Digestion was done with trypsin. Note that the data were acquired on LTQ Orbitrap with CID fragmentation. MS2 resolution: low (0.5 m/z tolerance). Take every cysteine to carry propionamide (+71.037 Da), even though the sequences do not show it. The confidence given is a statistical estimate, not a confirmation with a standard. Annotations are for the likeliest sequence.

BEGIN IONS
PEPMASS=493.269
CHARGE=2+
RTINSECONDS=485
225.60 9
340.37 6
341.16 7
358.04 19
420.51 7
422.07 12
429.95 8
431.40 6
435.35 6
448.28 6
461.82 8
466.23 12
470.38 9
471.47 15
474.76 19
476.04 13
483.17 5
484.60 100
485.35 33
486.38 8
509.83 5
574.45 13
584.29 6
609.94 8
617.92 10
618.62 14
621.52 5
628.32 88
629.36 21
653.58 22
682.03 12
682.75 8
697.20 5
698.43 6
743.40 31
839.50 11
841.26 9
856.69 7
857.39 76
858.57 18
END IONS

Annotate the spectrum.
628.32 -> y6+ | 743.40 -> y7+ | 857.39 -> y8+ | 358.04 -> b3+ | 584.29 -> b5+ | 697.20 -> b6+ | 341.16 -> b3-NH3+ | 484.60 -> p-H2O++ | 629.36 -> y6+ M+1 | 858.57 -> y8+ M+1

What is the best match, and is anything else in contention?
KNDPELAAK (prob. 99%)

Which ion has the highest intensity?
At m/z 484.60: p-H2O++, corresponding to the whole peptide after loss of water.

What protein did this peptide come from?
Phosphoglycerate kinase (pgk, A0ABQ0EAF9), residues 119 to 127.